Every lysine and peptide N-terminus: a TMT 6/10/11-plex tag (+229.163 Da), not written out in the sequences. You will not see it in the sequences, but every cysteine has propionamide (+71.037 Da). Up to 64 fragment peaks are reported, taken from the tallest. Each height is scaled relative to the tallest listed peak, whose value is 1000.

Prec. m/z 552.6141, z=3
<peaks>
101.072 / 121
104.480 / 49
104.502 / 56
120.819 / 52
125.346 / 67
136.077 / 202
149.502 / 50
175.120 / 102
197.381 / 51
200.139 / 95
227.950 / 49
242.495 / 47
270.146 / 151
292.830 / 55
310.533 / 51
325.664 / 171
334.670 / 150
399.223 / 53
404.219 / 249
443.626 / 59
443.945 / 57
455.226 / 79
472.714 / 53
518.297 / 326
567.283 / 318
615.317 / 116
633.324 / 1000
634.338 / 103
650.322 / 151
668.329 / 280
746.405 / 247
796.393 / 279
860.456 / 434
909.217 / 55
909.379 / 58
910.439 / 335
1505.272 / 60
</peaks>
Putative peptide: CYTQNIDTLER [near certain, 99%]
Calculated monoisotopic mass: 1654.8188 Da
Taxon: Mus musculus
Identified fragments: 633.324 y5, 860.456 y7, 910.439 b5, 518.297 y4, 567.283 b2, 668.329 b3, 796.393 b4, 404.219 b1, 746.405 y6, 136.077 Y immonium, 650.322 b3-H2O, 101.072 Q immonium, 615.317 y5-H2O, 175.120 y1

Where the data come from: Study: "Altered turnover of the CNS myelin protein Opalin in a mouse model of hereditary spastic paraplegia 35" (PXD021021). Source species: Mus musculus. Sample conditions: material: brain myelin; mixed conditions: wild type and FA2H knockout at 6, 13 and 17 months. Digest: trypsin. Data acquired on LTQ Orbitrap Velos. Processing: isotope clusters collapsed and converted to charge 1; other peaks left as measured.